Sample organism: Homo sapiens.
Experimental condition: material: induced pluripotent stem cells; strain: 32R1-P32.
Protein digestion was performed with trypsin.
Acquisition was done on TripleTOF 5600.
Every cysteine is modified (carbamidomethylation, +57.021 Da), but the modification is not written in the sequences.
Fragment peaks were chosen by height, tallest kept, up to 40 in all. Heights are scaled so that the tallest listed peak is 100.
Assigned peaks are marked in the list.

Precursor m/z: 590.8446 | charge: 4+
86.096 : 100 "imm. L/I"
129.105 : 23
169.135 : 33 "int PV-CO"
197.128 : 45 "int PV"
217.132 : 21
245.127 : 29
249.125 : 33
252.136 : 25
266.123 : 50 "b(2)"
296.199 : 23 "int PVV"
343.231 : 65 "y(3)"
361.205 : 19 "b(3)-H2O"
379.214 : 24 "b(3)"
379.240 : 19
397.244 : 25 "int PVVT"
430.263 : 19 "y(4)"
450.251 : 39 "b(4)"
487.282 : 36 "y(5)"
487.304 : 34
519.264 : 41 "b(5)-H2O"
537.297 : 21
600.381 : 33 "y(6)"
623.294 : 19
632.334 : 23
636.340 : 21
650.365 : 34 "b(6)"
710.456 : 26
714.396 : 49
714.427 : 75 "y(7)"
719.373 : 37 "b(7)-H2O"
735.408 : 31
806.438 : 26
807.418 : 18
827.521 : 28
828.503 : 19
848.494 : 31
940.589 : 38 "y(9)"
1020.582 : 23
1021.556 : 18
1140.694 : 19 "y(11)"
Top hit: HQLASISSPVVTSLLINLGSPVK
Reliability: very high
Close rivals: none in contention
Molecular formula: C106H182N28O32
Theoretical neutral mass: 2359.3475 Da
Precursor mass error: +0.8 ppm
Explained intensity: 58%
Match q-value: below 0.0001
From protein: HEAT repeat-containing protein 1 (HEATR1, Q9H583)
Organism: Homo sapiens
Observed mass: 2359.349 Da
Order taken from the database: H1-Q2, S5-I6, S7-T12, S13-L14, P21-K23